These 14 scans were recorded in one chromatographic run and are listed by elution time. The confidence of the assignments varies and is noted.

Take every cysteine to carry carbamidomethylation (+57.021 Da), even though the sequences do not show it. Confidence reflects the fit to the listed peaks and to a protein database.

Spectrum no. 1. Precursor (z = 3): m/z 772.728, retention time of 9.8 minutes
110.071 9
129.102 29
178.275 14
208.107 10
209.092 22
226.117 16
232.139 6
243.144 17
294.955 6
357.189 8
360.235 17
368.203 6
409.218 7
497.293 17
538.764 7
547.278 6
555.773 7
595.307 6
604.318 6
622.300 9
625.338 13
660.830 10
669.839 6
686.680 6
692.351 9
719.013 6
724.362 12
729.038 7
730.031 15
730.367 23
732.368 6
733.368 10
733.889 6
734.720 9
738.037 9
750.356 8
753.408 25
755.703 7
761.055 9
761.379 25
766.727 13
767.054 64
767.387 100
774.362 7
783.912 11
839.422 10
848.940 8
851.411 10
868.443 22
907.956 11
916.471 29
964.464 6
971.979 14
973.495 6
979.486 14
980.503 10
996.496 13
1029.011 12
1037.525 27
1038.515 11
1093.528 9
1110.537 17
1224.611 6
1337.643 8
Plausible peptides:
* NKNQHQTKNLNQDQQHGRK 99%
Matched peaks:
110.071  imm H
129.102  y1-H2O+
226.117  b2-NH3+
243.144  b2+
357.189  b3+
360.235  y3+
497.293  y4+
538.764  b9-NH3++
547.278  b9++
555.773  y9++
595.307  b10-NH3++
622.300  b5+
660.830  b11++
732.368  b6-H2O+
750.356  b6+
753.408  y6+
766.727  p-H2O+++
767.054  p-NH3+++
767.387  p-NH3+++ isotope
783.912  y13++
839.422  y14-NH3++
851.411  b7+
868.443  y7+
907.956  y15-NH3++
916.471  y15++
971.979  y16-NH3++
979.486  y8-NH3+
980.503  y16++
996.496  y8+
1029.011  y17-NH3++
1037.525  y17++
1093.528  b9+
1110.537  y9+
1337.643  y11+

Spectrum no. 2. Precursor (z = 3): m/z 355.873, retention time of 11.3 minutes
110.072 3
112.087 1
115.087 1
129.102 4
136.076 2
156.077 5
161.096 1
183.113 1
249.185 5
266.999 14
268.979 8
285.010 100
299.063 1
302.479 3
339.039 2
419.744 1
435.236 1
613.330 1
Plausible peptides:
* INPKKESIH 75%
Matched peaks:
110.072  imm H
156.077  y1+
419.744  y7++
613.330  y5+

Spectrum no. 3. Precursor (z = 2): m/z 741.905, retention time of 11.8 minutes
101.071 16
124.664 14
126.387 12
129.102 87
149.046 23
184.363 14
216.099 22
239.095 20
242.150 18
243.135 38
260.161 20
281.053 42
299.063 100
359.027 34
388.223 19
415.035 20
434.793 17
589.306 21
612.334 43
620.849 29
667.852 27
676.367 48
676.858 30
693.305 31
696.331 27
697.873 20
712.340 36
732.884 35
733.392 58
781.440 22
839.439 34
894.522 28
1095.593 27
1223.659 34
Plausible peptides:
* ATKSKQHLGGSQQL 99%
Matched peaks:
101.071  imm Q
216.099  int. SQ
243.135  y2-NH3+
260.161  y2+
388.223  b4+
589.306  y6+
612.334  b12++
667.852  b13-NH3++
676.367  b13++
697.873  y13-NH3++
733.392  p-NH3++
781.440  b7+
839.439  y8+
894.522  b8+
1095.593  b11+
1223.659  b12+

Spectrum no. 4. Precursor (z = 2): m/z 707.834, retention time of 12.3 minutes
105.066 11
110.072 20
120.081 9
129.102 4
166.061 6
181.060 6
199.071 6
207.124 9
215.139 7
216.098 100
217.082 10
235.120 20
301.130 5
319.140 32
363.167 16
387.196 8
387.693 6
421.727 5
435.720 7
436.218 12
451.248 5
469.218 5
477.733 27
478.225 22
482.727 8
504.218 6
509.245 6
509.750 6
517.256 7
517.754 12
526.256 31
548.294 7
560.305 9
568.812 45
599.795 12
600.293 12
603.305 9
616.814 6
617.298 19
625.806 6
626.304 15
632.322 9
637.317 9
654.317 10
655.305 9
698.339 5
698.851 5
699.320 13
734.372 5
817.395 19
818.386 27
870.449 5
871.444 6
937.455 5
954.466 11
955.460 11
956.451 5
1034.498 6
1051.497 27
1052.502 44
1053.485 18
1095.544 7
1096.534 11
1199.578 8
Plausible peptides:
* SQFPHGQKGQHY selected as M+1 90%
Matched peaks:
110.072  imm H
120.081  imm F
199.071  b2-NH3+
207.124  int. PH-CO
216.098  b2+
235.120  int. PH
301.130  y2-H2O+
319.140  y2+
363.167  b3+
469.218  y8-NH3++
477.733  y8++
504.218  y4+
517.754  y9-NH3++
526.256  y9++
548.294  int. PHGQK
599.795  y10++
600.293  y10++ isotope
632.322  y5+
655.305  y11-NH3++
698.339  p-H2O++
817.395  y7+
954.466  y8+
1034.498  y9-NH3+
1051.497  y9+
1052.502  y9+ isotope
1095.544  b10+

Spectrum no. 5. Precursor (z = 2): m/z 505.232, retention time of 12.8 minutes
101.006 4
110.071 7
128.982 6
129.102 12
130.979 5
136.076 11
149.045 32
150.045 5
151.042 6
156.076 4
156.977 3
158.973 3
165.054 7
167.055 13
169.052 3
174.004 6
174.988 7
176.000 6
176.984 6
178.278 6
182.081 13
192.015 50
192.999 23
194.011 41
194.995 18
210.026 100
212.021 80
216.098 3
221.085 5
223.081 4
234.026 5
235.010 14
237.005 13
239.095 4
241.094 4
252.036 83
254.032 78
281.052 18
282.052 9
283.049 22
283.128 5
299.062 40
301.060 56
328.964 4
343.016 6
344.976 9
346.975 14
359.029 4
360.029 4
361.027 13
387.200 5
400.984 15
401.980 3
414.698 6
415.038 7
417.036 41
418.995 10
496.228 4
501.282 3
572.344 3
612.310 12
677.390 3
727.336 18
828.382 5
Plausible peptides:
* TREPQDTY 55%
Matched peaks:
136.076  imm Y
182.081  y1+
283.128  y2+
387.200  b3+
414.698  b7++
496.228  p-H2O++
612.310  b5+
727.336  b6+
828.382  b7+

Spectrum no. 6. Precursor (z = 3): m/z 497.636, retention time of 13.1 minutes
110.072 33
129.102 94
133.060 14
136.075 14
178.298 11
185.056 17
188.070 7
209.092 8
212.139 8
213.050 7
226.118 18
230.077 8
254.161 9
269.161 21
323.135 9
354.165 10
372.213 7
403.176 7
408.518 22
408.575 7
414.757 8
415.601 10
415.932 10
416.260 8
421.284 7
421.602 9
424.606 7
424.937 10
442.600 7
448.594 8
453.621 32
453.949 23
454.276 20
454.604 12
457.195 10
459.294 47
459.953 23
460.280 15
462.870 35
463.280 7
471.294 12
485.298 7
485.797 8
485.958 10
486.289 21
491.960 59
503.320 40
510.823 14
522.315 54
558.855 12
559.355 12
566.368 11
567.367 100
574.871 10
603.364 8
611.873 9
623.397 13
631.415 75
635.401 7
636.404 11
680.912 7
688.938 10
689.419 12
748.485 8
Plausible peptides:
* DNKKTRIIPRHL 99%
Matched peaks:
110.072  imm H
213.050  b2-NH3+
230.077  b2+
269.161  y2+
372.213  b6++
459.294  y11+++
485.298  b8++
485.797  b8++ isotope
491.960  p-NH3+++
503.320  y8++
522.315  y4+
558.855  y9-NH3++
559.355  y9-NH3++ isotope
567.367  y9++
603.364  b10-NH3++
611.873  b10++
631.415  y10++
635.401  y5+
748.485  y6+

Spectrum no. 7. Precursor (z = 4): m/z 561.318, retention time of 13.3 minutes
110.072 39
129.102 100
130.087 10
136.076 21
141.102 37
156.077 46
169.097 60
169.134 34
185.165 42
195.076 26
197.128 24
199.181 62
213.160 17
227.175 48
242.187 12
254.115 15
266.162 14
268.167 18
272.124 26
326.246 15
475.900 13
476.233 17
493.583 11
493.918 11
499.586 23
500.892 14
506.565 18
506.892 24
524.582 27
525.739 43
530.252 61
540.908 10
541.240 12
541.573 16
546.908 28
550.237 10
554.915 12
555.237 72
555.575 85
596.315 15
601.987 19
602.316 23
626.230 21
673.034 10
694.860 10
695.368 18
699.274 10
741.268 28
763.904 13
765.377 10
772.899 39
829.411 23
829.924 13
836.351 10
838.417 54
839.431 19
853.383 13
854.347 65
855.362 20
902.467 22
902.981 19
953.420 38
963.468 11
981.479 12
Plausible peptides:
* ILVIKMGVAAHKKSHEESHK 90%
Matched peaks:
110.072  imm H
129.102  y1-H2O+
130.087  y1-NH3+
199.181  a2+
227.175  b2+
266.162  y2-H2O+
326.246  b3+
601.987  y16+++
602.316  y16+++ isotope
694.860  y12++
763.904  y14-H2O++
772.899  y14++
829.411  y15-H2O++
829.924  y15-NH3++
836.351  y7-NH3+
838.417  y15++
853.383  y7+
902.467  y16++
963.468  y8-H2O+
981.479  y8+

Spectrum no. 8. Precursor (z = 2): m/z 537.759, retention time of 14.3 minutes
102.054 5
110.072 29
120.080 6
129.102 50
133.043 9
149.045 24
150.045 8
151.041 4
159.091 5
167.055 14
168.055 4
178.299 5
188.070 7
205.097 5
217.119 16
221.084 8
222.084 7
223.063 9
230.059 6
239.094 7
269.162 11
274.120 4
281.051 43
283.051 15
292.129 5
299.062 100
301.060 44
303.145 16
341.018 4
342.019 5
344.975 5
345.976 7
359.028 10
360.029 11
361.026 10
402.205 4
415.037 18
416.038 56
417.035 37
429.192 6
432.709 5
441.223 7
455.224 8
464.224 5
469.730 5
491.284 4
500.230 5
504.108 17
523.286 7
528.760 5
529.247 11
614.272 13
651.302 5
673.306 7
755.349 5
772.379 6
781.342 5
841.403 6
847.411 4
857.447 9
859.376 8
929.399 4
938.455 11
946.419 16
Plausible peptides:
* KSWNQQHF 90%
Matched peaks:
110.072  imm H
120.080  imm F
159.091  imm W
303.145  y2+
455.224  b7++
528.760  p-H2O++
529.247  p-NH3++
673.306  y5+
755.349  b6-NH3+
772.379  b6+
859.376  y6+
929.399  y7-NH3+
946.419  y7+

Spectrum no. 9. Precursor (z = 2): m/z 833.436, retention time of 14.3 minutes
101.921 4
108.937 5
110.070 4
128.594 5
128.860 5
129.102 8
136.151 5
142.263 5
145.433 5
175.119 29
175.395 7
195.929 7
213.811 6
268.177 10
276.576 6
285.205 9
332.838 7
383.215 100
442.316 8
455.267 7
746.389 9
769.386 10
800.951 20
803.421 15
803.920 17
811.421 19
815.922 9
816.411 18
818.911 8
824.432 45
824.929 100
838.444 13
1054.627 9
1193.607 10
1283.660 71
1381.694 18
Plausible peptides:
* KRTSPEELLNDHAR 90%
Matched peaks:
110.070  imm H
175.119  y1+
268.177  b2-NH3+
285.205  b2+
383.215  y3+
455.267  b4-H2O+
746.389  b13++
769.386  y13++
824.432  p-H2O++
824.929  p-NH3++
838.444  y7+
1193.607  y10+
1283.660  b11+
1381.694  y12+

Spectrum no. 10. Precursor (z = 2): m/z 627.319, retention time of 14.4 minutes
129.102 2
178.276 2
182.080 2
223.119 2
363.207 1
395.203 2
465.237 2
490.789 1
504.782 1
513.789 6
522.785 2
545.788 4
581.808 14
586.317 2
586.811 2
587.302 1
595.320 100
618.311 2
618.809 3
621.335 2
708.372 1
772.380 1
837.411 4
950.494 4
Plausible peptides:
* M(+15.99)RISERPSVY 90%
Matched peaks:
182.080  y1+
395.203  b6++
465.237  y4+
595.320  p-CH4SO++
618.311  p-H2O++
618.809  p-NH3++
621.335  y5+
772.380  b6-NH3+
837.411  y7+
950.494  y8+

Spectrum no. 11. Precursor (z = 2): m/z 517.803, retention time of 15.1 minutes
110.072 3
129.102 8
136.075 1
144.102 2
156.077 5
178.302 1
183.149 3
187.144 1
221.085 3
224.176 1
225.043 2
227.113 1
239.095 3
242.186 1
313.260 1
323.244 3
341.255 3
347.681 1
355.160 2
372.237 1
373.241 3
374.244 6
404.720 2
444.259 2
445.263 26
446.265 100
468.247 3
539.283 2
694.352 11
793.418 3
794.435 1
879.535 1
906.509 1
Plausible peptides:
* KLVPQ(+0.98)QLAH 75%
* KLVPQQ(+0.98)LAH 20%
These differ only in where the modification sits.
Matched peaks (best match):
110.072  imm H
156.077  y1+
224.176  b2-H2O+
227.113  y2+
242.186  b2+
313.260  a3+
323.244  b3-H2O+
341.255  b3+
347.681  y6++
694.352  y6+
793.418  y7+
879.535  b8+
906.509  y8+

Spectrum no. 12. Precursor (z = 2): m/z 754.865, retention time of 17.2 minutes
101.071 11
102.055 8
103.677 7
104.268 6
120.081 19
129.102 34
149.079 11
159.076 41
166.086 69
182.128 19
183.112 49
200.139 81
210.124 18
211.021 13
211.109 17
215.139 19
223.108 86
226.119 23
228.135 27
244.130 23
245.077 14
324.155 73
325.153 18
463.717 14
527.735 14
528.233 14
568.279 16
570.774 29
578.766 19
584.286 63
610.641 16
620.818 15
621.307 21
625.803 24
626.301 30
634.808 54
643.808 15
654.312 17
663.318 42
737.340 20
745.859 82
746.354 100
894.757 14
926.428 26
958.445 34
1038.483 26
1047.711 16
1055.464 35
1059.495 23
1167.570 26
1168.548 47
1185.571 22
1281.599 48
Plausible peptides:
* QVDKNKDDELTGF 90%
Matched peaks:
101.071  a1+
102.055  imm E
120.081  imm F
159.076  int. TG
166.086  y1+
200.139  a2+
210.124  b2-H2O+
211.109  b2-NH3+
215.139  int. LT
223.108  y2+
228.135  b2+
244.130  int. DK
245.077  int. DE
324.155  y3+
325.153  b3-H2O+
463.717  b8-NH3++
527.735  b9-H2O++
528.233  b9-NH3++
568.279  b5-NH3+
584.286  b10-H2O++
634.808  b11-H2O++
643.808  b11++
663.318  b12-H2O++
745.859  p-H2O++
746.354  p-NH3++
926.428  b8-NH3+
1038.483  y9+
1055.464  b9-NH3+
1167.570  b10-H2O+
1168.548  b10-NH3+
1185.571  b10+
1281.599  y11+

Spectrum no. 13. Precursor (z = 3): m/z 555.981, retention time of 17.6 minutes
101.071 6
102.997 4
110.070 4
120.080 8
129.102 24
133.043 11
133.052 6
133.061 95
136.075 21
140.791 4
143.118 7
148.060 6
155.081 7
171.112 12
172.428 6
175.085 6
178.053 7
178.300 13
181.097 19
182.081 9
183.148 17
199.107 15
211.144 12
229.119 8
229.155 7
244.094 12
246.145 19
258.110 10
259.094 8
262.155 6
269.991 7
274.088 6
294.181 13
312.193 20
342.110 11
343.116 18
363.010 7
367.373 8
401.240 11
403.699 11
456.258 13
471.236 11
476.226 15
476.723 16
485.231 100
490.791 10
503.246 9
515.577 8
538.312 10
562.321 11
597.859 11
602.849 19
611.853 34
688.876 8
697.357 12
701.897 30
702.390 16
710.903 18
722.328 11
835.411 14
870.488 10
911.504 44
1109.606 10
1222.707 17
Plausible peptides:
* DQVKRNAVPITPTLN 90%
Matched peaks:
101.071  imm Q
133.061  y1+
229.119  y2-NH3+
244.094  b2+
246.145  y2+
294.181  int. PIT-H2O
312.193  int. PIT
456.258  b8++
602.849  b11-H2O++
611.853  b11++
701.897  b13-H2O++
702.390  b13-NH3++
710.903  b13++
911.504  b8+
1222.707  b11+

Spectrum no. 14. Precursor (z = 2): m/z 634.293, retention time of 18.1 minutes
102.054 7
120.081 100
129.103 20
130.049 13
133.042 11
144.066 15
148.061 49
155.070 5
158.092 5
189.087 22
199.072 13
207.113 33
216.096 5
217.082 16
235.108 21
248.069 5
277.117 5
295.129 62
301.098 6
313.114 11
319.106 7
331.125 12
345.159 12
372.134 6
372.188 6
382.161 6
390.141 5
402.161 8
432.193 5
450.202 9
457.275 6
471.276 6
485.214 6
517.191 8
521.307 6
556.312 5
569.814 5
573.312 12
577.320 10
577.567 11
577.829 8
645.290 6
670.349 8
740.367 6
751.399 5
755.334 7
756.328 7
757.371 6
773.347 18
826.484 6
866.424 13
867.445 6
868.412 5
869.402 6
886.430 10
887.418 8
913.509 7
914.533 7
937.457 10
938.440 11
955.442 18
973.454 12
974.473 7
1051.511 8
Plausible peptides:
* DTNADKQLSFE 99%
Matched peaks:
102.054  imm E
120.081  imm F
130.049  y1-H2O+
148.061  y1+
189.087  a2+
199.072  b2-H2O+
207.113  int. SF-CO
216.096  int. TN
217.082  b2+
235.108  int. SF
277.117  y2-H2O+
295.129  y2+
313.114  b3-H2O+
331.125  b3+
372.188  int. DKQ
382.161  y3+
402.161  b4+
457.275  int. KQLS
517.191  b5+
645.290  b6+
751.399  y6+
755.334  b7-H2O+
756.328  b7-NH3+
773.347  b7+
866.424  y7+
868.412  b8-H2O+
869.402  b8-NH3+
886.430  b8+
937.457  y8+
955.442  b9-H2O+
973.454  b9+
1051.511  y9+

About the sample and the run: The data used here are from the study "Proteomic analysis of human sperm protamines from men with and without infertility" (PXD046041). Sampled organism(s): Homo sapiens. Sample details: material: sperm; extract: acid-extracted protamines, gel bands of protamine 1 and 2. The protein sample was treated with chymotrypsin for digestion. The mass spectrometer used for acquisition was Orbitrap Fusion Lumos.